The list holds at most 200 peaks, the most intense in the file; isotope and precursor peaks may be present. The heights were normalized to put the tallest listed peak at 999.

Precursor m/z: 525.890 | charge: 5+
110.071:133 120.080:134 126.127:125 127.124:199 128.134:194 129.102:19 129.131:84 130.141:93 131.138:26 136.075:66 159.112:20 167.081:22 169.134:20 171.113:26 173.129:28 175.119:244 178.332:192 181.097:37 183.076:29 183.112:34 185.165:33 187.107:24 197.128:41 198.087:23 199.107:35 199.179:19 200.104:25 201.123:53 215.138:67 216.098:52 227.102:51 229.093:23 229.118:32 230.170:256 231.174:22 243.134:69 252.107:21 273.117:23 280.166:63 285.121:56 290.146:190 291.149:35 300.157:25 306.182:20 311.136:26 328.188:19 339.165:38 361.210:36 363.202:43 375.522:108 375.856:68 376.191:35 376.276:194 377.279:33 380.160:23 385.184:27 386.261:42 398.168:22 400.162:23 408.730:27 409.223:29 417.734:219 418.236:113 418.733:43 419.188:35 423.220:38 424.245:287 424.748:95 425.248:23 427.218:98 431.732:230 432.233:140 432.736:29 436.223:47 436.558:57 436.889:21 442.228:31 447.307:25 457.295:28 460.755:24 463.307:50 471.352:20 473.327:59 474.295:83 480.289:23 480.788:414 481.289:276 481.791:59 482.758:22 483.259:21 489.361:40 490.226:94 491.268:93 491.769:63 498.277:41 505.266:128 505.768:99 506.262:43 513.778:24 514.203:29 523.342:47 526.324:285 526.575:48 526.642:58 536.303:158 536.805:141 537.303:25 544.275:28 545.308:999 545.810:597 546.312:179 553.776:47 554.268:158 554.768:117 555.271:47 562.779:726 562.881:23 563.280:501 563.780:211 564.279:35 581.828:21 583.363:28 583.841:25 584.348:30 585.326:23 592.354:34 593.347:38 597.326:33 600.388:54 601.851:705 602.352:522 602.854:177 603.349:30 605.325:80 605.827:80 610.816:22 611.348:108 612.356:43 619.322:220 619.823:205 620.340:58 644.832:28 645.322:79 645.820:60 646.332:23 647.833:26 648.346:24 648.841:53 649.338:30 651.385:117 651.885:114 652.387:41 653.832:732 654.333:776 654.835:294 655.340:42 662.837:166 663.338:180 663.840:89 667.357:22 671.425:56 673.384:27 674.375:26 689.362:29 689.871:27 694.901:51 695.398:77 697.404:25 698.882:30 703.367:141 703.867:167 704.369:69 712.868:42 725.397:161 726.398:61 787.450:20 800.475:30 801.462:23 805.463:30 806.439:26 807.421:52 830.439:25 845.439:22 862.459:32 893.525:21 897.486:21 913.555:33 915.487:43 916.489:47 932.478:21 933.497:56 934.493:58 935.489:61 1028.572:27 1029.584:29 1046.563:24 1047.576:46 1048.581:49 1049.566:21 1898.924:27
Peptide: (tmt)-MLHNHFDLSVIELK(tmt)AEDR (prob. 0.99)
Molecular formula: C111[13C]8H191N29[15N]2O33S; Explained intensity: 75%; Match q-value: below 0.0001; Precursor neutral mass: 2624.414 Da; Order not shown by the fragments: none
Peak annotations:
mz,ion
110.071,H immonium
120.080,F immonium
126.127,reporter ion
127.124,reporter ion
128.134,reporter ion
129.131,reporter ion
130.141,reporter ion
131.138,reporter ion
159.112,int(SV-CO)
173.129,int(LS-CO)
175.119,y1
183.112,int(LS-H2O)
187.107,int(SV)
201.123,int(LS)
215.138,int(IE-CO)
229.118,int(DL)
230.170,intact tag
231.174,intact tag 13C
243.134,int(IE)
252.107,int(HN)
273.117,y2-NH3
290.146,y2
291.149,y2 13C
306.182,b3++
361.210,b1
363.202,b4++
375.522,b7+++
375.856,b7+++ 13C
376.191,b7+++ 13C2
400.162,int(HFD)
419.188,y3
423.220,b5-NH3++
424.245,y5++
424.748,y5++ 13C
425.248,y5++ 13C2
431.732,b5++
432.233,b5++ 13C
432.736,b5++ 13C2
442.228,b9+++
471.352,int(LK(tmt))
474.295,b2
480.788,y6++
481.289,y6++ 13C
481.791,y6++ 13C2
490.226,y4
505.266,b6++
505.768,b6++ 13C
514.203,int(NHFD)
536.303,y7-H2O++
536.805,y7-H2O++ 13C
537.303,y7-H2O++ 13C2
545.308,y7++
545.810,y7++ 13C
546.312,y7++ 13C2
553.776,b7-H2O++
554.268,b7-NH3++
554.768,b7-NH3++ 13C
555.271,b7-NH3++ 13C2
562.779,b7++
563.280,b7++ 13C
563.780,b7++ 13C2
564.279,b7++ 13C3
583.363,a3
593.347,b3-H2O
600.388,int(ELK(tmt))
601.851,y8++
602.352,y8++ 13C
602.854,y8++ 13C2
611.348,b3
612.356,b3 13C
619.322,b8++
619.823,b8++ 13C
651.385,y9++
651.885,y9++ 13C
652.387,y9++ 13C2
653.832,b9-H2O++
654.333,b9-H2O++ 13C
654.835,b9-H2O++ 13C2
655.340,b9-H2O++ 13C3
662.837,b9++
663.338,b9++ 13C
663.840,b9++ 13C2
671.425,int(ELK(tmt)A)
694.901,y10++
695.398,y10++ 13C
697.404,a4
703.367,b10-H2O++
703.867,b10-H2O++ 13C
704.369,b10-H2O++ 13C2
725.397,b4
726.398,b4 13C
862.459,b5

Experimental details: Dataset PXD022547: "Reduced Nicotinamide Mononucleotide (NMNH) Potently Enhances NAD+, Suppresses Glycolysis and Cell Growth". Organism: Homo sapiens. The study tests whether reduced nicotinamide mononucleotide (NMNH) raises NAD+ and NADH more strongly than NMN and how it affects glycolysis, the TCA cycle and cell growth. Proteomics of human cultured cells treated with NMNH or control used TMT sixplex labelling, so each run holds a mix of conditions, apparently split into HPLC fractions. Sample conditions: material: cultured cells. Cleaved with trypsin. Instrument and fragmentation method: Orbitrap Fusion Lumos, HCD.